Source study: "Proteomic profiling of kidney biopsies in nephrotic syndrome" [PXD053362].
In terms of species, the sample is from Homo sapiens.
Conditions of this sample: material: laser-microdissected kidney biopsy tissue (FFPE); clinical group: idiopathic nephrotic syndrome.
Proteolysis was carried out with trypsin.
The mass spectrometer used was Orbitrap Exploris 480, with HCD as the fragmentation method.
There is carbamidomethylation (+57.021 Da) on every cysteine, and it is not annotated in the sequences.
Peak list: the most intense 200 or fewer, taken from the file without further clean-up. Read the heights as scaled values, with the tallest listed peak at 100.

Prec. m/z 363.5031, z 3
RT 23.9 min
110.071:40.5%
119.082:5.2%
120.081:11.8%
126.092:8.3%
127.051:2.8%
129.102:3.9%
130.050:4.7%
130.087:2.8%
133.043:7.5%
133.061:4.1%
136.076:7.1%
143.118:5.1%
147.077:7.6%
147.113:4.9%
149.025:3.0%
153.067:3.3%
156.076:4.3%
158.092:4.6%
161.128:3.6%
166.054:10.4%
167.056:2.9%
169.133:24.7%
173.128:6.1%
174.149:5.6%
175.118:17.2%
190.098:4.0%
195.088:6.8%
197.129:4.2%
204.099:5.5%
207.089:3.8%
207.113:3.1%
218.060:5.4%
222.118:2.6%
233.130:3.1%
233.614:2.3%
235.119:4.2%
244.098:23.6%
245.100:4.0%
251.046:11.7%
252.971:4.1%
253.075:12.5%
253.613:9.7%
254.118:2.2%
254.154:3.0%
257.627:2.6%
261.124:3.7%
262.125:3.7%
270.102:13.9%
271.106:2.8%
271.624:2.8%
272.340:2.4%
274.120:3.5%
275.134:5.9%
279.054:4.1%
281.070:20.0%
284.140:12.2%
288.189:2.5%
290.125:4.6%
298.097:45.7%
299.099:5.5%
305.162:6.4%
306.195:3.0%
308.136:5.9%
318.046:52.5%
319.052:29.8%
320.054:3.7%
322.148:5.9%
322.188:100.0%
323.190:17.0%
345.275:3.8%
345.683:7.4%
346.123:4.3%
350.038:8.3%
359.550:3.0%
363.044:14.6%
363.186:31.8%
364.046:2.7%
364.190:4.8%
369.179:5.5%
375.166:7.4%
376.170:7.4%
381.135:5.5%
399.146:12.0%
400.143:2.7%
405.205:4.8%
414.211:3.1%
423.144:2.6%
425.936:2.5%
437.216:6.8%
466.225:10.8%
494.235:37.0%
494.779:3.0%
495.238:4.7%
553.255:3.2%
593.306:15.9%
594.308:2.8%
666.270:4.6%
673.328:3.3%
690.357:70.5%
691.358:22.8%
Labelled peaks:
mz,ion
110.071,imm. H
120.081,imm. F
133.043,imm. C(cam)
158.092,y1-NH3+
169.133,PV-CO internal
175.118,y1+
197.129,PV internal
235.119,HP internal
270.102,CH-CO internal
271.106,CH-CO internal 13C
298.097,CH internal
299.099,CH internal 13C
305.162,y2-NH3+
322.188,y2+
323.190,y2+ 13C
345.683,y6++
369.179,PVGD internal
381.135,b3-H2O+
399.146,b3+
405.205,y7-H2O++
414.211,y7++
437.216,y3+
494.235,y4+
495.238,y4+ 13C
593.306,y5+
594.308,y5+ 13C
673.328,y6-NH3+
690.357,y6+
691.358,y6+ 13C
Suggested sequence: TCHPVGDFR, 99%
Modified residues: only the fixed ones; Chemical formula: C46H69N15O14S; Theoretical neutral mass: 1087.4869 Da; Mass error: +0.5 ppm; Explained intensity: 51%; Cleavages seen: 7 of 8; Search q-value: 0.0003; Source protein: Low-density lipoprotein receptor-related protein 2 (LRP2, P98164); Position in protein: 3718-3726; Organism: Homo sapiens; Order not shown by the fragments: T1-C2